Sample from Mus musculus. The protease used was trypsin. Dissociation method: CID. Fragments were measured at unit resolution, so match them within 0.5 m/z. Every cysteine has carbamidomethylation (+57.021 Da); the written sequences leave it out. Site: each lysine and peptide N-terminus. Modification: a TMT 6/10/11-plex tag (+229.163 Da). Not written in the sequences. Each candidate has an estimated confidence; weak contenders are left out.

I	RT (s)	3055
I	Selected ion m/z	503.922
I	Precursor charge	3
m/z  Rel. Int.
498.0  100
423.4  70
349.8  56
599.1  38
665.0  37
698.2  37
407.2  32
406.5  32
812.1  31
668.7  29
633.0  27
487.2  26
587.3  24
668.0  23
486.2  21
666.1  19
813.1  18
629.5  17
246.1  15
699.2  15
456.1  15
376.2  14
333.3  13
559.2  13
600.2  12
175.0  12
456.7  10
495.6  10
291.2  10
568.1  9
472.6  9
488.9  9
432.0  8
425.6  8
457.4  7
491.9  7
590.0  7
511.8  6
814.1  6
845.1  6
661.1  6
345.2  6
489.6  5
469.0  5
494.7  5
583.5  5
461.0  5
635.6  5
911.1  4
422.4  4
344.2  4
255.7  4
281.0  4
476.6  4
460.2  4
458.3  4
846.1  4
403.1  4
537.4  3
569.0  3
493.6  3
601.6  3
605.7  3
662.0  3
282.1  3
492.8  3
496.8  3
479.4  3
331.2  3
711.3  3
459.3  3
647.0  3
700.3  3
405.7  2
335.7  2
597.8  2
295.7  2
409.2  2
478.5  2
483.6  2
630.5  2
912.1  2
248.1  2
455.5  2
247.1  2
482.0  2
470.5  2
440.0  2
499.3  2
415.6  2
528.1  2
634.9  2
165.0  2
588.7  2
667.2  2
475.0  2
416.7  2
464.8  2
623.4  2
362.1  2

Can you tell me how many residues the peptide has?
Number of residues: 11.

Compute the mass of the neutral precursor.
1508.744 Da, the result of (m/z minus 1.00728) times 3.

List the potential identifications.
NPSAVFCCVAR, 99%

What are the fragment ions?
y_1 = 175.0, y_2 = 246.1, y_5(2+) = 333.3, b_1 = 344.2, b_5(2+) = 349.8, y_6(2+) = 406.5, b_6(2+) = 423.4, y_7(2+) = 456.1, precursor-H2O(3+) = 498.0, b_3 = 528.1, b_4 = 599.1, b_4 M+1 = 600.2, b_9(2+) = 633.0, y_5 = 665.0, y_5 M+1 = 666.1, b_10(2+) = 668.7, b_5 = 698.2, b_5 M+1 = 699.2, y_6 = 812.1, y_6 M+1 = 813.1

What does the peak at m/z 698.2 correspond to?
At m/z 698.2 the ion is b_5, which denotes the first 5 residues (NPSAV), charge 1+.

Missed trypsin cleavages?
No.

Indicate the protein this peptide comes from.
Gamma-glutamylcyclotransferase (Ggct, Q9D7X8), residues 35 to 45.